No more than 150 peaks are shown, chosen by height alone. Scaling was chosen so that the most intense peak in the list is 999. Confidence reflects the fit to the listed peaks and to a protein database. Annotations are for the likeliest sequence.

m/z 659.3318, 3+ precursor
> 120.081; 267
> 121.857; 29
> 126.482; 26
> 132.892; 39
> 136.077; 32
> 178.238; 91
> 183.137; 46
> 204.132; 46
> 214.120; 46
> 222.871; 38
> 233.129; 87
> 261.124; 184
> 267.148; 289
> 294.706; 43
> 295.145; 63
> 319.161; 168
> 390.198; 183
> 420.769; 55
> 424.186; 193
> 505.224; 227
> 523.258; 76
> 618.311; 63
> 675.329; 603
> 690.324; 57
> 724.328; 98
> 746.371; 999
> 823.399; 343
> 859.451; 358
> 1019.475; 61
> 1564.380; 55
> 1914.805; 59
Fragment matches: y2 (204.132), y3 (319.161), y4 (390.198), y5 (505.224), y6 (618.311), y7 (675.329), y8 (746.371), y9 (859.451), b2 (295.145), a2 (267.148), int(NV) (214.120), int(PY-CO) (233.129), int(PY) (261.124), int(PYY) (424.186), int(PYYV) (523.258), int(PYYVSN) (724.328), immonium F (120.081), immonium Y (136.077)
Ranked matches:
1) FFPYYVSNVLAGLDADGK, almost certain
Mods: none
Formula: C94H134N20O27
Monoisotopic mass: 1974.9727 Da
Explained intensity: 81%
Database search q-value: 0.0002

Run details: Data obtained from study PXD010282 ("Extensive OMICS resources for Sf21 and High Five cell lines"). Species in the dataset: Spodoptera frugiperda and Trichoplusia ni. Recorded for this sample: strain: High Five; material: cells; extract: tryptic peptides, high pH reversed-phase prefractionated; method: MaxQuant Andromeda peak list, HCD FTMS. The sample was digested using trypsin. The peak lists were processed by MaxQuant, which moves fragments of known charge to their 1+ m/z.